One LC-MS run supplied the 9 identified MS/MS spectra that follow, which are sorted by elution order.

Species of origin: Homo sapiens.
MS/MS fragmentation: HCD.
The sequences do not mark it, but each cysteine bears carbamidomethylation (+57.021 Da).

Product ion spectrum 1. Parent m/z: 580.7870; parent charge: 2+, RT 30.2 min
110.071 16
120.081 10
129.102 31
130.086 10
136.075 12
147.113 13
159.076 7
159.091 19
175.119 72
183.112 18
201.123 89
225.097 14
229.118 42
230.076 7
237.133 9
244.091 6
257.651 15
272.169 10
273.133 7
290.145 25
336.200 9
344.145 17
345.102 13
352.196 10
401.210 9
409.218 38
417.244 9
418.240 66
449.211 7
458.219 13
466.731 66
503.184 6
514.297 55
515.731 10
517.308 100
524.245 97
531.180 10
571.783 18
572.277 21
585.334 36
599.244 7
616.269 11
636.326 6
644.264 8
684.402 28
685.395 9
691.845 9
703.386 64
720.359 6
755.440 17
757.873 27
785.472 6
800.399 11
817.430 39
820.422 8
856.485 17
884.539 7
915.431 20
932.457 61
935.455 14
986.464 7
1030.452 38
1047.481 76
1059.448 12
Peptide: IDDNWVKDR, probability 0.99
Cleavages seen: 8 of 8
What each peak is: y1 = 175.12 | y2 = 290.15 | y3 = 418.24 | y4 = 517.31 | y5 = 703.39 | y5++ = 352.20 | y6 = 817.43 | y6++ = 409.22 | y7 = 932.46 | y7++ = 466.73 | y8 = 1047.48 | y8++ = 524.25 | b2 = 229.12 | b3 = 344.15 | b5 = 644.26 | b8 = 986.46 | y3-NH3 = 401.21 | y6-NH3 = 800.40 | y7-NH3 = 915.43 | y7-NH3++ = 458.22 | y8-NH3 = 1030.45 | y8-NH3++ = 515.73 | a2 = 201.12 | a5 = 616.27 | precursor-H2O++ = 571.78 | precursor-NH3++ = 572.28 | int DN = 230.08 | int DDN = 345.10 | int DDNW = 531.18 | imm. W = 159.09

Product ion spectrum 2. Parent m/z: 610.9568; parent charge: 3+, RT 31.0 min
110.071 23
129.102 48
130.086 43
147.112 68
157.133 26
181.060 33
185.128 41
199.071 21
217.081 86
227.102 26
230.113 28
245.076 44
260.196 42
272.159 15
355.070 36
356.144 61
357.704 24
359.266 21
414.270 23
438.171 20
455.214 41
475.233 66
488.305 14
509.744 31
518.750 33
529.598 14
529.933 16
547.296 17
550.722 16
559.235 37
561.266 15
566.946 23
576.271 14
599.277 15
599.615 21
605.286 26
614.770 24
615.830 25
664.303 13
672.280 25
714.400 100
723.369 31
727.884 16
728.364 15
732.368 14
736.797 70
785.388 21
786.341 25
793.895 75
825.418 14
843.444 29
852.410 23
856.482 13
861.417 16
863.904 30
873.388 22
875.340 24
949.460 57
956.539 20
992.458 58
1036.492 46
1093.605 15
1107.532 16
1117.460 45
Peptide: DENQNHHLEPEEVLK, probability 0.99
Cleavages seen: 10 of 14
What each peak is: y1 = 147.11 | y2 = 260.20 | y3 = 359.27 | y4 = 488.31 | y6 = 714.40 | y6++ = 357.70 | y7 = 843.44 | y8 = 956.54 | y9++ = 547.30 | y10++ = 615.83 | y13++ = 793.90 | y13+++ = 529.60 | b2 = 245.08 | b7 = 875.34 | b7++ = 438.17 | b9 = 1117.46 | b9++ = 559.24 | b11++ = 672.28 | b12++ = 736.80 | b13++ = 786.34 | y1-H2O = 129.10 | y1-NH3 = 130.09 | y12-NH3++ = 728.36 | y13-NH3++ = 785.39 | b9-NH3++ = 550.72 | a2 = 217.08 | precursor-NH3+++ = 605.29 | int EP = 227.10 | int EPE = 356.14 | int PEEV = 455.21 | imm. H = 110.07 | y13+++ 13C = 529.93

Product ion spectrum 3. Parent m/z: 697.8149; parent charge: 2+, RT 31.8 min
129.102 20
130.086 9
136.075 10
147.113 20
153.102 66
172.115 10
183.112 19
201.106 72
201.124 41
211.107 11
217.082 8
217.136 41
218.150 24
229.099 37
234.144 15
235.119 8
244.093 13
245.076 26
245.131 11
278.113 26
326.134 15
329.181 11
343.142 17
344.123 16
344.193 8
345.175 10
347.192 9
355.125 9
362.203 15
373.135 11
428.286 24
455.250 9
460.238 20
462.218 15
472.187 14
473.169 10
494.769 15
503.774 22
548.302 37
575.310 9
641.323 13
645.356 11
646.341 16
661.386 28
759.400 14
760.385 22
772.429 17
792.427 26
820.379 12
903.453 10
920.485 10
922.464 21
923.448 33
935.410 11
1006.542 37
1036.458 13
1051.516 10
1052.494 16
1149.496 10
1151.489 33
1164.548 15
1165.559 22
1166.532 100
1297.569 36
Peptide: PMNEYNALN[Deamidated]EAK, probability 0.99
Cleavages seen: 11 of 11
What each peak is: y1 = 147.11 | y2 = 218.15 | y3 = 347.19 | y4 = 462.22 | y5 = 575.31 | y6 = 646.34 | y7 = 760.39 | y8 = 923.45 | y9 = 1052.49 | y10 = 1166.53 | y11 = 1297.57 | b2 = 229.10 | b3 = 343.14 | b4 = 472.19 | y1-H2O = 129.10 | y1-NH3 = 130.09 | y2-NH3 = 201.12 | y3-H2O = 329.18 | y10-NH3 = 1149.50 | a2 = 201.11 | imm. Y = 136.08

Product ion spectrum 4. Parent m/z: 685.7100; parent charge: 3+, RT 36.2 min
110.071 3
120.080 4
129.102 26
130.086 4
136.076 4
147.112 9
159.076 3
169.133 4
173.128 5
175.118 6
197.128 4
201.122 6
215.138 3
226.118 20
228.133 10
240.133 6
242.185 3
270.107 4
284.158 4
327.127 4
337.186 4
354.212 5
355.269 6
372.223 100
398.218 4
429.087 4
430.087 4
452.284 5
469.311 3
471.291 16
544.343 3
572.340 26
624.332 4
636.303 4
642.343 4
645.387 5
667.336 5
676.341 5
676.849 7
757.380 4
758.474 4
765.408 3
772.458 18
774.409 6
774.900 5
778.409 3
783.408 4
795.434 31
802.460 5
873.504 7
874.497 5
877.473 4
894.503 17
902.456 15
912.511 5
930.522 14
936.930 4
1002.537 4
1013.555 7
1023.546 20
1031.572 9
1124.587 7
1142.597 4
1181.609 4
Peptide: KLLNGPGDVETGTSITVPQK via the M+1 peak, probability 0.90
Cleavages seen: 13 of 19
What each peak is: y1 = 147.11 | y3 = 372.22 | y4 = 471.29 | y5 = 572.34 | y7 = 772.46 | y8 = 873.50 | y9 = 930.52 | y10 = 1031.57 | b2 = 242.19 | b3 = 355.27 | b4 = 469.31 | b8 = 795.43 | b8++ = 398.22 | b9 = 894.50 | b10 = 1023.55 | b11 = 1124.59 | b12 = 1181.61 | y1-H2O = 129.10 | y1-NH3 = 130.09 | y3-H2O = 354.21 | y9-H2O = 912.51 | y10-H2O = 1013.56 | y11-H2O = 1142.60 | b3-H2O++ = 169.13 | b4-NH3 = 452.28 | b8-NH3 = 778.41 | b9-NH3 = 877.47 | b14-H2O++ = 676.34 | b16-H2O++ = 783.41 | int TG = 159.08 | int SI-CO = 173.13 | int VP = 197.13 | int SI = 201.12 | int IT = 215.14 | int PQ = 226.12 | int LN = 228.13 | int PGD = 270.11 | int GPGD = 327.13

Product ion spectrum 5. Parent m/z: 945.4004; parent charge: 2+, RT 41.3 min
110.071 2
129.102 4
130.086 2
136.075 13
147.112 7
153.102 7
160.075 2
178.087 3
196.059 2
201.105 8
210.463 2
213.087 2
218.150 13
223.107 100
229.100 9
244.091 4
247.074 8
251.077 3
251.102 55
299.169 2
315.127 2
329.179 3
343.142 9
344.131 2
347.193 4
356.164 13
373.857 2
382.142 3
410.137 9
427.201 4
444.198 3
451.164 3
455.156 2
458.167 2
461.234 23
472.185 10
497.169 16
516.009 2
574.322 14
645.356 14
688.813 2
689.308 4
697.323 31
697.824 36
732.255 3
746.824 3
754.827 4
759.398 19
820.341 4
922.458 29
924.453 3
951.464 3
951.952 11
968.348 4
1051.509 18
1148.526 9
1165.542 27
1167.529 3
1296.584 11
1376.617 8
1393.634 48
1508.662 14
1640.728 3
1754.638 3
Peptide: SYMDPMNEYNALNEAK, probability 0.99
Cleavages seen: 14 of 15
What each peak is: y1 = 147.11 | y2 = 218.15 | y3 = 347.19 | y4 = 461.23 | y5 = 574.32 | y6 = 645.36 | y7 = 759.40 | y8 = 922.46 | y9 = 1051.51 | y10 = 1165.54 | y11 = 1296.58 | y12 = 1393.63 | y12++ = 697.32 | y13 = 1508.66 | b2 = 251.10 | b3 = 382.14 | b4 = 497.17 | b8 = 968.35 | y1-H2O = 129.10 | y1-NH3 = 130.09 | y3-H2O = 329.18 | y10-NH3 = 1148.53 | y12-NH3 = 1376.62 | y12-NH3++ = 688.81 | a2 = 223.11 | int PM-CO = 201.11 | int DP = 213.09 | int PM = 229.10 | int NE = 244.09 | int MD = 247.07 | int NAL = 299.17 | int NEA = 315.13 | int PMN = 343.14 | int YMD = 410.14 | int DPMN = 458.17 | int PMNE = 472.19 | imm. Y = 136.08 | y12-NH3++ 13C = 689.31 | y12++ 13C = 697.82

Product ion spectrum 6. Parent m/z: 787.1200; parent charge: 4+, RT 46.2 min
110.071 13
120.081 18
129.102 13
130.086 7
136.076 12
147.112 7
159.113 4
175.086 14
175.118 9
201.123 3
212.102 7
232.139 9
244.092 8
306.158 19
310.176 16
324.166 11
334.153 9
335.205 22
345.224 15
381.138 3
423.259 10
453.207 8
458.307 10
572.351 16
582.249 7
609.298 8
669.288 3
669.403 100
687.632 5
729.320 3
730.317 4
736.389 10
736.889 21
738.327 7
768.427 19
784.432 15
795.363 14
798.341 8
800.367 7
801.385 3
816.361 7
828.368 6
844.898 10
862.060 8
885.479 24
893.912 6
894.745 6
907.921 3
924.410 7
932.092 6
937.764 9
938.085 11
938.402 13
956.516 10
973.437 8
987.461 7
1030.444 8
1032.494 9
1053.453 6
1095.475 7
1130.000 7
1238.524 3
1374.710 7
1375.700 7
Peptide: QEPESGLSEETQVKCLMDQATDPNILGR, probability 0.90
Cleavages seen: 10 of 27
What each peak is: y1 = 175.12 | y2 = 232.14 | y3 = 345.22 | y4 = 458.31 | y5 = 572.35 | y6 = 669.40 | y6++ = 335.21 | y7 = 784.43 | y8 = 885.48 | y9 = 956.52 | b8 = 828.37 | b19++ = 1095.48

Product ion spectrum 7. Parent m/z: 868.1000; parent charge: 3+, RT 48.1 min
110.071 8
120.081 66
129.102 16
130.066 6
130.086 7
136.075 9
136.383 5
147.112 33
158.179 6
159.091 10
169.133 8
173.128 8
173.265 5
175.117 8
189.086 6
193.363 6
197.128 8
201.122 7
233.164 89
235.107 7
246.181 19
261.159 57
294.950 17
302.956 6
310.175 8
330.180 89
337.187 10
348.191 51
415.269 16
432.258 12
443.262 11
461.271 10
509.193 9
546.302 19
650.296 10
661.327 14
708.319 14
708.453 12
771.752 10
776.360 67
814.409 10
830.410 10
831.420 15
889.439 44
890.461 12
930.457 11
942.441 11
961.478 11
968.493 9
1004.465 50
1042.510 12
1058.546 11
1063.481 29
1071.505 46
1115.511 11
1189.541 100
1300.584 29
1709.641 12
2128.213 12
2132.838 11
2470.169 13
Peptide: FISLPVGTVENQQGQDIDDNWVK, probability 0.99
Cleavages seen: 12 of 22
What each peak is: y1 = 147.11 | y2 = 246.18 | y3 = 432.26 | y4 = 546.30 | y5 = 661.33 | y6 = 776.36 | y7 = 889.44 | y8 = 1004.47 | y10 = 1189.54 | y19++ = 1071.51 | b2 = 261.16 | b3 = 348.19 | b4 = 461.27 | y1-H2O = 129.10 | y1-NH3 = 130.09 | y11-NH3 = 1300.58 | y11-H2O++ = 650.30 | b3-H2O = 330.18 | b4-H2O = 443.26 | a2 = 233.16 | int PV-CO = 169.13 | int IS-CO = 173.13 | int PV = 197.13 | int IS = 201.12 | imm. F = 120.08 | imm. W = 159.09

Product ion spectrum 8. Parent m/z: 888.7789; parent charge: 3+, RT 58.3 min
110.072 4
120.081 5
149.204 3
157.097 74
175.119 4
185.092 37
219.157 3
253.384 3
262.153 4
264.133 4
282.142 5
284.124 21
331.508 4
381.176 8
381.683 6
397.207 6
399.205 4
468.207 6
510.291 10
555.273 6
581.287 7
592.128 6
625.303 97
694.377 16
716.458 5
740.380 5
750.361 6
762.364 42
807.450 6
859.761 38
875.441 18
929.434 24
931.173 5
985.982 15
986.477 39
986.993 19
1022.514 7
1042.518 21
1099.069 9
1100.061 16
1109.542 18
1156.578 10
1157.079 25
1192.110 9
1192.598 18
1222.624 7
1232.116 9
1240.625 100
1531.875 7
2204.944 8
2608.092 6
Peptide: SPPADLLLTEEEFLSFLHPEHSR, probability 0.99
Cleavages seen: 16 of 22
What each peak is: y1 = 175.12 | y2 = 262.15 | y3 = 399.21 | y5 = 625.30 | y6 = 762.36 | y6++ = 381.68 | y7 = 875.44 | y8 = 1022.51 | y9 = 1109.54 | y9++ = 555.27 | y10 = 1222.62 | y15++ = 929.43 | y16++ = 985.98 | y17++ = 1042.52 | y18++ = 1099.07 | y19++ = 1156.58 | y20++ = 1192.11 | y21++ = 1240.63 | b2 = 185.09 | b3 = 282.14 | b5 = 468.21 | b6 = 581.29 | b7 = 694.38 | b8 = 807.45 | y21-NH3++ = 1232.12 | b3-H2O = 264.13 | a2 = 157.10 | int PAD = 284.12 | int PPAD = 381.18 | int PADL = 397.21 | int PADLL = 510.29 | imm. H = 110.07 | imm. F = 120.08 | y19++ 13C = 1157.08

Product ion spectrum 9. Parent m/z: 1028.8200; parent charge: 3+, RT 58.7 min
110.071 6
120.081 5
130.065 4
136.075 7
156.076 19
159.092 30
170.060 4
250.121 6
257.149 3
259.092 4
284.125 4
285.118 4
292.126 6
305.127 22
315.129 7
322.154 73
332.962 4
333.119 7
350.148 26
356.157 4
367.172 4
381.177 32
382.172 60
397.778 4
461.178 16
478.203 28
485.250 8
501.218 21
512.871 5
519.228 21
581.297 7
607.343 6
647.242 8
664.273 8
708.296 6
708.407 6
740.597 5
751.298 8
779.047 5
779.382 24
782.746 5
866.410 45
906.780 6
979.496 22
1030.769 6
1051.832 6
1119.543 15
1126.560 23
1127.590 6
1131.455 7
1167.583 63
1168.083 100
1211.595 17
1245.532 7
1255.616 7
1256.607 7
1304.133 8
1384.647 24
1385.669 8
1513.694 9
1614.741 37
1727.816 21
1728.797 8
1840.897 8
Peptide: WYQADSPPADLLLTEEEFLSFLHPEH, probability 0.99
Cleavages seen: 19 of 25
What each peak is: y1 = 156.08 | y2 = 285.12 | y3 = 382.17 | y4 = 519.23 | y6 = 779.38 | y7 = 866.41 | y8 = 979.50 | y9 = 1126.56 | y10 = 1255.62 | y11 = 1384.65 | y12 = 1513.69 | y13 = 1614.74 | y14 = 1727.82 | y15 = 1840.90 | y20++ = 1167.58 | y23++ = 1304.13 | b2 = 350.15 | b3 = 478.20 | b5 = 664.27 | b6 = 751.30 | b10 = 1131.46 | y4-H2O = 501.22 | b3-NH3 = 461.18 | b5-NH3 = 647.24 | a2 = 322.15 | int EE = 259.09 | int PAD = 284.13 | int YQ = 292.13 | int QAD = 315.13 | int PPAD = 381.18 | int SFLH = 485.25 | int PPADLL = 607.34 | imm. H = 110.07 | imm. F = 120.08 | imm. Y = 136.08 | imm. W = 159.09 | y20++ 13C = 1168.08